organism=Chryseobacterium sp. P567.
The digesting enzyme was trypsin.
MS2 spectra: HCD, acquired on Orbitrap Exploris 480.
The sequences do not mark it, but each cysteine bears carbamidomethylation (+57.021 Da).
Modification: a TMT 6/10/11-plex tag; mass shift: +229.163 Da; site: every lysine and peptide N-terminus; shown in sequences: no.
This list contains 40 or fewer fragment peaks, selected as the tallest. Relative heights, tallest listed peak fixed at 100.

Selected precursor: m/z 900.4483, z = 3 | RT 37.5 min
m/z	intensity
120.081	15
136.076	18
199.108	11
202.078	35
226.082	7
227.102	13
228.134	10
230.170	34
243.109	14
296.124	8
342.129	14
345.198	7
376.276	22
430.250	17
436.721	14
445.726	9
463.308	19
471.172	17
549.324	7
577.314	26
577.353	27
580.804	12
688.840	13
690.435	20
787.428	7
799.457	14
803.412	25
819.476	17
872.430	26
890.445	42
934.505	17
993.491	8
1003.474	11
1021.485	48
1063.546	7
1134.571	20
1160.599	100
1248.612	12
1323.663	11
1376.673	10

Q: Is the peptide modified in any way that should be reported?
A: No.

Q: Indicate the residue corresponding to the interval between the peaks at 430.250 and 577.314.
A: gap=147.064; residue=phenylalanine (F); residue mass=147.068

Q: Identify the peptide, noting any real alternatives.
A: {"AEFPESMLNQYPEDEINSK": "very high"}

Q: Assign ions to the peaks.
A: 1160.599 y8; 1021.485 b7; 890.445 b6; 230.170 cleaved tag; 577.353 y3; 872.430 b6-H2O; 577.314 b3; 803.412 b5; 376.276 y1; 690.435 y4; 1134.571 b8; 463.308 y2; 136.076 imm Y; 471.172 PEDE internal; 819.476 y5; 430.250 b2; 934.505 y6; 120.081 imm F; 243.109 NQ internal; 342.129 PED internal; 227.102 PE internal; 1248.612 b9; 580.804 y8^2; 1323.663 y9; 1003.474 b7-H2O; 199.108 PE-CO internal; 228.134 LN internal; 1376.673 b10; 993.491 a7; 1063.546 y7; 549.324 a3

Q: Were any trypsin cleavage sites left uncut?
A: None were missed.

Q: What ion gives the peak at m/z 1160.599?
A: At m/z 1160.599: y8, corresponding to the last 8 residues (PEDEINSK), charge 1+.

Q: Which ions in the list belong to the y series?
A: y1, y2, y3, y4, y5, y6, y7, y8 and y9.

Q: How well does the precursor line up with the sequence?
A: Since the calculated m/z is 900.4473, the error works out to +1.1 ppm.